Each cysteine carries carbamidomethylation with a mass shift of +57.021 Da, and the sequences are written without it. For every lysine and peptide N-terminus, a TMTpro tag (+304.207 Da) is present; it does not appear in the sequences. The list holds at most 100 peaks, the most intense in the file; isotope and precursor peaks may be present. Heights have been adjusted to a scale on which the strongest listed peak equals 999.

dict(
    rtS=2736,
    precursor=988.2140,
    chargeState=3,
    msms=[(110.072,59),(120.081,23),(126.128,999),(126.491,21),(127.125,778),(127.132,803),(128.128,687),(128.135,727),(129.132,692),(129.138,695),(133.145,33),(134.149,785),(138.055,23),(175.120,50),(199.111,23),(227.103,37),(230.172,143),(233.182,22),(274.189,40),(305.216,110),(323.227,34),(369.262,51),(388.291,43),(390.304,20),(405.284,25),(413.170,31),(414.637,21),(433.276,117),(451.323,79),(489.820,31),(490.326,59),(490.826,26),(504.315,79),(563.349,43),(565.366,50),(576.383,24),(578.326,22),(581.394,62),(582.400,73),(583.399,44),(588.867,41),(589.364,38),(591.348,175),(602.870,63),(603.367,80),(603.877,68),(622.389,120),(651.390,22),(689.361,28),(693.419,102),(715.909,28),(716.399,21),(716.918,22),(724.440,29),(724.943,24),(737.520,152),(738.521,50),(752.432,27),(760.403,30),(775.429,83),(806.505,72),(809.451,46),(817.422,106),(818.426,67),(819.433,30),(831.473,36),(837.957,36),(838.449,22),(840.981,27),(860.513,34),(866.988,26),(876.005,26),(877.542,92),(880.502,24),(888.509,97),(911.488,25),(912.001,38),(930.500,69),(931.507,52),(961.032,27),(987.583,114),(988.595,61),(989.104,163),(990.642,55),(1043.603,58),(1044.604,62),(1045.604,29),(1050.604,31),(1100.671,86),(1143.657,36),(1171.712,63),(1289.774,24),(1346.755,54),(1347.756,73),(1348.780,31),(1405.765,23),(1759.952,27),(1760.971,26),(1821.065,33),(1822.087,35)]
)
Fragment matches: 120.081 Imm-F; 126.128 tag reporter; 127.125 tag reporter; 127.132 tag reporter; 128.128 tag reporter; 128.135 tag reporter; 129.132 tag reporter; 129.138 tag reporter; 133.145 tag reporter; 134.149 tag reporter; 175.120 y1; 274.189 y2; 305.216 intact tag; 369.262 b1++; 489.820 b4++; 602.870 b6++; 603.367 b6++ M+1; 651.390 b7++; 689.361 y6; 715.909 b8++; 737.520 b1; 738.521 b1 M+1; 760.403 y7; 817.422 y8; 818.426 y8 M+1; 819.433 y8 M+2; 930.500 y9; 931.507 y9 M+1; 1043.603 y10; 1044.604 y10 M+1; 1045.604 y10 M+2; 1346.755 y13; 1347.756 y13 M+1
Likeliest peptide: KPSGPEPEADGFVLLGATANEVR, probability 99%
Monoisotopic mass: 2961.6057 Da
Matched intensity: 69%
Probably co-isolated: QASPSIVIALAGNK, charge 2, m/z 989.11; its peaks: 451.323 y1; 504.315 b2; 565.366 y2; 591.348 b3; 622.389 y3; 775.429 b5; 806.505 y5; 877.542 y6; 987.583 b7; 1100.671 b8; 1171.712 b9

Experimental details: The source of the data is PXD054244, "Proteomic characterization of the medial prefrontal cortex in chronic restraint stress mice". Sample species: Mus musculus. Conditions of this sample: material: medial prefrontal cortex. The protease used was trypsin. The peptides were measured on Orbitrap Fusion Lumos.